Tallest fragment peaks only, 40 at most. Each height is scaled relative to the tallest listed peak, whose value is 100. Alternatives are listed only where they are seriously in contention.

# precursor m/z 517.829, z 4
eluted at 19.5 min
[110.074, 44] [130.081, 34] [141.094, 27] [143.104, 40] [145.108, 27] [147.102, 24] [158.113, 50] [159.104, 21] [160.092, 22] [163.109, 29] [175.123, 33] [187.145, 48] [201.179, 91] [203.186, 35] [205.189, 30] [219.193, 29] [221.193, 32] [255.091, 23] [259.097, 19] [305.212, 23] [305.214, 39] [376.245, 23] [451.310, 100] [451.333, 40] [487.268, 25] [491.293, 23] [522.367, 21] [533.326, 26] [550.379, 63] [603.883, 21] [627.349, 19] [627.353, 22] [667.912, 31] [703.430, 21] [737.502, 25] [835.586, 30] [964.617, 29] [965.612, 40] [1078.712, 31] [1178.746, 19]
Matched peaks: cleaved tag (305.212), y1 (451.310), y2 (550.379), b5++ (603.883), b6++ (667.912), b7++ (703.430), b1 (737.502), b3 (965.612), b4 (1078.712)
Ranking:
1. (+304.21)-K(+304.21)VELQQAIVK(+304.21) - almost certain
PTMs: an iTRAQ 8-plex tag on the N-terminus, an iTRAQ 8-plex tag on K1 and an iTRAQ 8-plex tag on K10; Formula: C73[13C]21H166N23[15N]3O24; Monoisotopic mass: 2067.3184 Da; Backbone bonds with an ion: 8 of 9; Stretches of unproven order: V2-E3

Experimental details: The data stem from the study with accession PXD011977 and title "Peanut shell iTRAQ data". The sample was prepared from Arachis hypogaea. The sample: run type: fraction series; material: shell; extract: high-pH reversed-phase peptide fraction; itraq channels: mixed treatment conditions. The sample was digested using trypsin. For these measurements the instrument was TripleTOF 5600.